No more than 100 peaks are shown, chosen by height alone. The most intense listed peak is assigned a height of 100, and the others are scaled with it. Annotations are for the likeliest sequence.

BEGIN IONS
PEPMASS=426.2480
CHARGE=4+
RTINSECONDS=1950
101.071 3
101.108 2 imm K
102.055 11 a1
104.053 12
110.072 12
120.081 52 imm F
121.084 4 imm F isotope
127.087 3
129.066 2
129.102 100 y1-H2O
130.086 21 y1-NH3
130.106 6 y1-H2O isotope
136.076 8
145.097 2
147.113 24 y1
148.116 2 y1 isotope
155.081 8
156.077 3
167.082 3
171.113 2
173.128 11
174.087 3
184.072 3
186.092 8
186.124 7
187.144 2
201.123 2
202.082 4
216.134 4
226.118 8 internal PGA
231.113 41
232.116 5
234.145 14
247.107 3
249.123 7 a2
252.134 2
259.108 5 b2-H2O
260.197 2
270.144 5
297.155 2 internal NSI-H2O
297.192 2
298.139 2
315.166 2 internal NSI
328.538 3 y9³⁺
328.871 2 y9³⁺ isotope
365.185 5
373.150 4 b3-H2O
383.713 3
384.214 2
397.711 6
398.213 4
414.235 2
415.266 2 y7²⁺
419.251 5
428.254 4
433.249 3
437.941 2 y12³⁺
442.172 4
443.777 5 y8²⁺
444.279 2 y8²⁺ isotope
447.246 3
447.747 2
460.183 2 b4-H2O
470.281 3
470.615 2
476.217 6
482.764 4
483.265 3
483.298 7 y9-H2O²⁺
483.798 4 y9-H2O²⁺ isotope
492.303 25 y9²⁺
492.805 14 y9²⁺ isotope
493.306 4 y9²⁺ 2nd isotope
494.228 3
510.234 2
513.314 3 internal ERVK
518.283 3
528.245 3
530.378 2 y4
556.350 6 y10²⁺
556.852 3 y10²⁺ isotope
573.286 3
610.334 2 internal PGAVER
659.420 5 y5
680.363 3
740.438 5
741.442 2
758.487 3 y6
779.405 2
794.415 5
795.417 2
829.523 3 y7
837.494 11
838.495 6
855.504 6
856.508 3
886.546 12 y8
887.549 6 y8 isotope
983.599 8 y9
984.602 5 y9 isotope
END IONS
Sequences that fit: {"EFNSIKPGAVERVKK": 0.99}
Elemental formula: C76H128N22O22
Intensity explained: 56%
Backbone bonds with an ion: 9 of 14
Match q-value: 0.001
Taxon: Mus musculus
Precursor neutral mass: 1700.963 Da
Order not shown by the fragments: E1-N3, S4-I5, R12-K14

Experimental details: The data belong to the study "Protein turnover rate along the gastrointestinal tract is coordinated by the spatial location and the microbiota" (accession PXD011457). Species of origin: Mus musculus. The study measures protein turnover and expression of intestinal epithelial cell proteins in mice by in vivo stable isotope labelling over time. Five intestinal segments are compared, and germ-free mice are compared with conventionally raised mice. Conditions of this sample: fraction: SAX fraction pH 11. Digested with trypsin. Precursors were fragmented using HCD.